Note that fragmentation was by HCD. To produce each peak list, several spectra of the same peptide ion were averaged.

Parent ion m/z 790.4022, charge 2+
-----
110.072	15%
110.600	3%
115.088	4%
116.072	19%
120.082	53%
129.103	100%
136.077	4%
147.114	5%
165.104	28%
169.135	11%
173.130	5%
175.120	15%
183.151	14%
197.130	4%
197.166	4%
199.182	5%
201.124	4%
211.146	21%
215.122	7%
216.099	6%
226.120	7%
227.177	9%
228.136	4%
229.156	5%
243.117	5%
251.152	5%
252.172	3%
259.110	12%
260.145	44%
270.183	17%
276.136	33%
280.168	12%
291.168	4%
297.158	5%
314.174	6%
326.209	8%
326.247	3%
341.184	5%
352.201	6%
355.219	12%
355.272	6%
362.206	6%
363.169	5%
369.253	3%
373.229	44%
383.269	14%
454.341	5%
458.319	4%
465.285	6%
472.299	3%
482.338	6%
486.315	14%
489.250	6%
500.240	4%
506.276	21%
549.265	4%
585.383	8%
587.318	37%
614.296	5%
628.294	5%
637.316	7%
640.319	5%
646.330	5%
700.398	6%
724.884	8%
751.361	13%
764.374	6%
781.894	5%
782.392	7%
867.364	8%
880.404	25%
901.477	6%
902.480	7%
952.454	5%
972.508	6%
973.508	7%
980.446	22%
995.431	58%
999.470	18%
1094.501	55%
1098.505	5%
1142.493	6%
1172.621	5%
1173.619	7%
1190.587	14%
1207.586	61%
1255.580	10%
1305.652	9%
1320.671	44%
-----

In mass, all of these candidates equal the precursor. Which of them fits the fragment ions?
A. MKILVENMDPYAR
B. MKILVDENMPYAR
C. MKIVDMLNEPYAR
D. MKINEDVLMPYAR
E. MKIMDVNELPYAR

The peptide is MKILVDENMPYAR (B).

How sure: high, 99%
Identified fragments: immonium Y 136.077; y1 175.120; b2-17 243.117; b2 260.145; int. ILV 326.247; b3-18 355.219; int. KIL 355.272; b3 373.229; int. KILV 454.341; a4 458.319; b4 486.315; y4-17 489.250; y4 506.276; b5 585.383; y5 637.316; y12(2+) 724.884; y6 751.361; parent-17(2+) 781.894; parent-17(2+) isotope 782.392; y7 880.404; y8 995.431; y9 1094.501; y10 1207.586; y11 1320.671